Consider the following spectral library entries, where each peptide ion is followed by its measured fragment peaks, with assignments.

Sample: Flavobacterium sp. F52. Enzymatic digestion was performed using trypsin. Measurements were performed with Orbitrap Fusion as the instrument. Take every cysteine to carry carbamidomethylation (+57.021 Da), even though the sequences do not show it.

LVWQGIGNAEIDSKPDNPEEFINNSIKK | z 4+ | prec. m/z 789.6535
877.4399 1000 y24+++ 13C
914.4503 746
920.1263 649
877.1077 536 y24+++
982.1530 529
822.9139 457 y14++
737.1161 425 y26++++ 13C2
737.3683 341 y26++++ 13C3
1045.0344 325 y18++ 13C
728.1052 315
736.6176 307 y26++++
315.1465 303
728.3529 300
914.1165 296
660.3526 289
820.4044 247 y22+++
976.8078 245
1109.5510 232 y19++ 13C
930.4772 224 y16++
728.5970 211
816.4890 210 y7
1044.5284 203 y18++
736.8678 200 y26++++ 13C
1230.6029 180 y22++ 13C
858.0984 178 y23+++
785.6506 176
987.9954 171 y17++
871.7712 168
697.3992 168 b6
527.2987 162 b4
703.4126 159 y6
919.7858 146 y25+++
981.8226 142 y26+++
659.8561 141 y11++
732.8585 141
976.1531 138
733.1080 137
871.4479 134
732.6110 133
878.7871 131
724.0947 127
584.3169 126 b5
372.1570 117
886.9547 114 y15++
805.3771 113
970.8079 109
785.4233 104
1230.1115 102 y22++
298.1217 100
801.7292 97
670.3145 96
813.8703 96
982.7776 95
1100.5457 95 y19-NH3++
511.2865 93
1109.0525 93 y19++
1316.1565 91
524.2488 90
704.4049 90
770.3627 89
399.2370 87 b3
1144.5607 85 y20++
340.1486 83
485.2491 83 internal-WQGI
Est. probability: 99%

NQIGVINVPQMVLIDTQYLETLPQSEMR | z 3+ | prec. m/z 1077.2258
747.3425 1000 y6
838.4739 396 b8
860.4277 175 y7
961.4683 138 y8
1090.5200 125 y9
1233.6598 124
512.2797 120 b5
1071.5721 119
1015.0347 112
1014.0317 107
625.3646 90 b6
703.8866 77
760.4348 63
647.8555 61
1197.0984 59 y20++ 13C
1233.1598 59
750.3289 57
1071.8899 56
1070.5780 49
1176.6091 46 b11-H2O
739.3987 45 b7
1186.1240 44
932.4973 40
306.1619 37 y2
1092.5057 35
1187.5834 34 y20-H2O++
923.4927 32
1057.0807 31
1196.5922 31 y20++
868.9724 31
1135.6028 31
822.4567 30
734.9336 30
621.2826 29
522.2354 28 y4
919.5242 28
647.3515 27
868.4713 27
949.4976 27
956.9726 26
1189.5869 26
435.2020 25 y3
1203.6016 25 y10
608.3376 24 b6-NH3
1075.5682 23
1294.7109 23
811.4736 23
1071.2212 23 parent-H2O+++
725.3954 23
1072.8552 22
1242.1614 22
684.3334 22
864.4240 21
1293.6801 21 b12
1303.6536 21
859.4700 21
1027.4944 21
912.4428 20 y15++
862.4271 19
998.5344 18
817.9399 18
1135.0966 18
1137.0996 18
489.2254 17
Est. probability: 99%

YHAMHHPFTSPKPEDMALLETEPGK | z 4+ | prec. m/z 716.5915
301.1874 1000 y3
773.4006 935 y7
660.3148 929
660.2952 773 b17+++ 13C
777.3223 734 b6
660.3233 654 y6
855.4148 614 b22+++ 13C
718.4037 540
989.4458 439 b17++
659.9587 363 b17+++
1046.4801 338
708.8397 330 b12-H2O++
855.0778 325 b22+++
640.2656 296 b5
709.3243 283 b12-NH3++
592.5987 280 b15+++
617.7992 265
886.4922 264 y8
707.8328 263
610.9476 256
698.3234 250
1044.0236 248 y19++
695.3293 246
676.3257 240 y24++++ 13C2
612.2695 235 a5
675.8304 222 y24++++
749.3267 212 a6
676.5834 205
696.6800 205
697.6544 205 b18+++
531.2772 203 y5
676.0768 200 y24++++ 13C
868.4844 196 y8-H2O
636.6213 192
342.1280 188 internal-PED
712.3472 182 parent-NH3++++
821.4930 180
996.4908 176
694.8286 169
894.4641 169
957.5279 168 y9
922.4655 167
532.2722 164
301.1292 163 b2
642.3088 161 y6-H2O
554.2621 158 b14+++
412.2151 156 y4-H2O
953.9221 147 b16++
736.0173 146
626.9525 144
594.2711 137
596.2626 135 b10-H2O++
430.2255 129 y4
389.6611 127
512.2534 126
779.3951 125 y14++
449.2104 124
651.2964 122
672.3298 121
730.0221 120
521.1875 118
503.1988 116 b4
840.8676 116
650.6260 112
Est. probability: 99%